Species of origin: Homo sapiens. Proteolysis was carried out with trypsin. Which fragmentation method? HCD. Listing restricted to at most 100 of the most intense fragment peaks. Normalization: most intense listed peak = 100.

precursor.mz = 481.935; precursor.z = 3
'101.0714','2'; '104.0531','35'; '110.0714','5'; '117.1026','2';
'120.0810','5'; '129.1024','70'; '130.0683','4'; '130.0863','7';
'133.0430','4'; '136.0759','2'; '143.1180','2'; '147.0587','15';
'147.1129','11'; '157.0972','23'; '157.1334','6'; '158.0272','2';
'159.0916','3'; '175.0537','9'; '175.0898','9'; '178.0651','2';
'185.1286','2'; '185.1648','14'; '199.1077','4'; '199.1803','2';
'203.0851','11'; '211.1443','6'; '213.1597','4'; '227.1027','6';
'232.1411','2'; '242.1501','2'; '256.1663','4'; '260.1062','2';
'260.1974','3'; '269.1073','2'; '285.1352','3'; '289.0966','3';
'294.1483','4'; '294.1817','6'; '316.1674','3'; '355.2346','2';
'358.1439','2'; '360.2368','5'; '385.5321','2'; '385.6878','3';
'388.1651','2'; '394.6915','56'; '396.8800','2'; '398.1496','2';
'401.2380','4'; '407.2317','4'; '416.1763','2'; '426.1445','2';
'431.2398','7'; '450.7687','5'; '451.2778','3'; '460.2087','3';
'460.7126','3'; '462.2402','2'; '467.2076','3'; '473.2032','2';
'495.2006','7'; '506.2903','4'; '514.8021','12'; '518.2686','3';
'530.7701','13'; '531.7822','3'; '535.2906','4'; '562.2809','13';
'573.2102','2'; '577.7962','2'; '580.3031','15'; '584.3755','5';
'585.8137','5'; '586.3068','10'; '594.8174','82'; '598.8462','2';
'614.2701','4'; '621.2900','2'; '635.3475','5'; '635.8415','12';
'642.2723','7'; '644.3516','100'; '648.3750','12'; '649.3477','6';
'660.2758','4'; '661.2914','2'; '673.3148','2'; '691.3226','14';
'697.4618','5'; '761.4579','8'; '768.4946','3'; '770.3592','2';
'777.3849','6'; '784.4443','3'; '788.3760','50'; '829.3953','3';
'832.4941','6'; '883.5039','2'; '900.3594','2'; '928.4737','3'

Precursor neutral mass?
1442.783 Da = 3 × (m/z − 1.00728).

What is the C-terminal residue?
Lysine, symbol K.

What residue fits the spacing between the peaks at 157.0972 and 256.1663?
For a gap of 99.0691, the match is valine (V), with residue mass 99.0684.

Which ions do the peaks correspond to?
147.11 → y(1) +K
360.24 → y(3) +RG
401.24 → y(7)²⁺
450.77 → y(8)²⁺ +V
514.80 → y(9)²⁺ +Q
594.82 → y(10)²⁺ +C[+57.0215]
396.88 → y(10)³⁺
644.35 → y(11)²⁺ +V
157.10 → b(1) +[+43.0058]-I
256.17 → b(2) +V
649.35 → b(11)²⁺
130.09 → y(1)-NH3
784.44 → y(7)-NH3
883.50 → y(8)-NH3
506.29 → y(9)-NH3²⁺
585.81 → y(10)-H2O²⁺
586.31 → y(10)-NH3²⁺
635.35 → y(11)-H2O²⁺
635.84 → y(11)-NH3²⁺
129.10 → a(1)
260.11 → internal VC[+57.0215]
289.10 → internal C[+57.0215]Q
388.17 → internal VC[+57.0215]Q
101.07 → imm. Q
133.04 → imm. C(cam)

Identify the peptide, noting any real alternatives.
[+43.0058]-IVC[+57.0215]QVGRLDRGK (almost certain, 99%)
Probable co-eluting peptide: MAILQIM[+15.9949]K (2+, m/z 482.27): b(2) 203.09, y(2) 294.15, b(3) 316.17, y(3) 407.23, y(4) 535.29, y(5) 648.38, y(6) 761.46, y(7) 832.49